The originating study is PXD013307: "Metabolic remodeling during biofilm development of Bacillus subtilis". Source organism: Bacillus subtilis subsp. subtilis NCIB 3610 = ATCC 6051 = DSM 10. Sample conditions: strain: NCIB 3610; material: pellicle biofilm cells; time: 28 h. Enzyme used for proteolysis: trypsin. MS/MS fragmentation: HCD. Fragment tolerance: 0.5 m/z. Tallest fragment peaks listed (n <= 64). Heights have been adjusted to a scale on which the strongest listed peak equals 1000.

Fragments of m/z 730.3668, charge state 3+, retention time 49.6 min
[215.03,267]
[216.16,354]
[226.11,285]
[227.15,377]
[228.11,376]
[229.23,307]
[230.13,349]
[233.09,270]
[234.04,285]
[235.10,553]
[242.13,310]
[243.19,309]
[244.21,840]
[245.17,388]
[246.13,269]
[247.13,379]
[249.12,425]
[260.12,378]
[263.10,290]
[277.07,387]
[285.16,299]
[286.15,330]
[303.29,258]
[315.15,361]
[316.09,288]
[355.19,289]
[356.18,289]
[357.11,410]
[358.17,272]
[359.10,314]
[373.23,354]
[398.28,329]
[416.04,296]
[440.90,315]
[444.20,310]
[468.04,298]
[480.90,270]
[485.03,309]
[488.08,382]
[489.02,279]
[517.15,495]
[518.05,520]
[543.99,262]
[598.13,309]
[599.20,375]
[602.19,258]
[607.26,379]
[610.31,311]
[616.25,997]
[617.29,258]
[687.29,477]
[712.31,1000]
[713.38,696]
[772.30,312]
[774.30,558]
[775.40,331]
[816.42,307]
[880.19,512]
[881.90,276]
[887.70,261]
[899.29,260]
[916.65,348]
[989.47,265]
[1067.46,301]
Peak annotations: y2-H2O 285.16; b3 357.11; y3 416.04; b4-NH3 468.04; y4 517.15; b5 598.13; y5 616.25; y5 M+1 617.29; y6 687.29; y7 774.30; y7 M+1 775.40; b16++ 887.70; y9 989.47
Sequence: NELQLLDDQMSQSAVTLQR
Match probability: 99%
Competing matches: -
Calculated monoisotopic mass: 2188.0794 Da
Intensity explained: 22%
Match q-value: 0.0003
Protein: Chromosome partition protein Smc (smc, P51834)
Protein's organism: Bacillus subtilis
Neutral mass: 2188.079 Da